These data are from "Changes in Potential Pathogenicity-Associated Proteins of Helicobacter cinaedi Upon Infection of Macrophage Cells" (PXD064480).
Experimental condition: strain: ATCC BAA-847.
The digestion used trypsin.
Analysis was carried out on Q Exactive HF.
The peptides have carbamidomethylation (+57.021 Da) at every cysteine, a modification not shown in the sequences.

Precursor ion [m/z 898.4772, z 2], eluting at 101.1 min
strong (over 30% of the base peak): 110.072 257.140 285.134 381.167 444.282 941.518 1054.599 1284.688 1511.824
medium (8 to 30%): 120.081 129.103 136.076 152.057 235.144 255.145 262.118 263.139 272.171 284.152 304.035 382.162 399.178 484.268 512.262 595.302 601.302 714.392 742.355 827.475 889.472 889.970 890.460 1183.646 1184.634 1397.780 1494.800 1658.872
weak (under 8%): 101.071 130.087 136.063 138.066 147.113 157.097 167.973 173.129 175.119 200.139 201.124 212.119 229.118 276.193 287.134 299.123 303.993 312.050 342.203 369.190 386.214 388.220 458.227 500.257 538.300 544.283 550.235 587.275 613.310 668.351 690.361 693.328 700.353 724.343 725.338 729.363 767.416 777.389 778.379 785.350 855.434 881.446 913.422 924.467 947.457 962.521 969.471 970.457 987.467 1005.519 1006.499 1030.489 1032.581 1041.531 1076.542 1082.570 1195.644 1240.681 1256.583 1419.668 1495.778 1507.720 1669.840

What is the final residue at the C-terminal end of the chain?
That is arginine (R).

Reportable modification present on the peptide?
No, none to report.

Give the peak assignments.
110.072 (immonium H); 120.081 (immonium F); 175.119 (y1); 255.145 (y2-NH3); 257.140 (a2); 262.118 (int. FN); 272.171 (y2); 285.134 (b2); 369.190 (y3-NH3); 381.167 (b3-H2O); 386.214 (y3); 399.178 (b3); 458.227 (int. NITE); 484.268 (a4); 500.257 (y4); 512.262 (b4); 595.302 (b5-H2O); 601.302 (y5); 613.310 (b5); 714.392 (y6); 724.343 (b6-H2O); 742.355 (b6); 827.475 (y7); 855.434 (b7); 889.472 (prec-H2O 2+); 889.970 (prec-NH3 2+); 941.518 (y8); 969.471 (b8); 1054.599 (y9); 1082.570 (b9); 1183.646 (y10); 1195.644 (b10); 1284.688 (y11); 1397.780 (y12); 1494.800 (y13-NH3); 1511.824 (y13); 1658.872 (y14)

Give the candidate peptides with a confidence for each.
HFNITEINLLTNNPR
Certainty: 99%

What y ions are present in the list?
y1, y2, y3, y4, y5, y6, y7, y8, y9, y10, y11, y12, y13 and y14.

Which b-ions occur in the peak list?
b2, b3, b4, b5, b6, b7, b8, b9 and b10.